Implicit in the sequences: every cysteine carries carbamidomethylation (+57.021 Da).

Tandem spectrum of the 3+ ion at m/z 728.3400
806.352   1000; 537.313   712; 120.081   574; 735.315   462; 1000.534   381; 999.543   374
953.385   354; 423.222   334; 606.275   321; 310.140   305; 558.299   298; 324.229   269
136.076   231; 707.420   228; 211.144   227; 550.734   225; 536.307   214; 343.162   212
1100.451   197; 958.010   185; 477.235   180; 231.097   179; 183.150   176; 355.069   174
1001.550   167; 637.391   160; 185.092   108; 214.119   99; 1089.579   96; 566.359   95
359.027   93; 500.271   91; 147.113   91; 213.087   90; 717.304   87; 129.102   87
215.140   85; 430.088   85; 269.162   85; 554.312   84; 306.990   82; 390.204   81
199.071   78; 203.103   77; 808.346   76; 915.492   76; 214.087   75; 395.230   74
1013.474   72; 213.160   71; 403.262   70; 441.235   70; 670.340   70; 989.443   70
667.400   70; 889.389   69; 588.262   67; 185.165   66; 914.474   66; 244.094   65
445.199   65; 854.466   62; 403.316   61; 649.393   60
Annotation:
147.113 → y1 +K
390.204 → y3 +NE
477.235 → y4 +S
606.275 → y5 +E
735.315 → y6 +E
806.352 → y7 +A
953.385 → y8 +M[Oxidation]
1100.451 → y9 +F
550.734 → y9++
231.097 → b2 +ET
441.235 → b4 +PL
554.312 → b5 +L
667.400 → b6 +L
129.102 → y1-H2O
588.262 → y5-H2O
717.304 → y6-H2O
889.389 → y8-CH4SO
213.087 → b2-H2O
310.140 → b3-H2O
423.222 → b4-H2O
536.307 → b5-H2O
649.393 → b6-H2O
203.103 → a2
183.150 → internal PL-CO
211.144 → internal PL
244.094 → internal NE
324.229 → internal PLL
566.359 → internal PLLLE
637.391 → internal PLLLEA
120.081 → immonium F
Peptide candidates:
  ETPLLLEASEFM[Oxidation]AEESNEK - 0.99
Mods: oxidation on M12
Monoisotopic mass: 2181.9987 Da
Share of listed intensity explained: 56%
Order taken from the database: E1-T2, P3-L4, E7-E10, N17-E18

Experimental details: The biological source of the sample is Homo sapiens. Spectra were acquired by HCD fragmentation.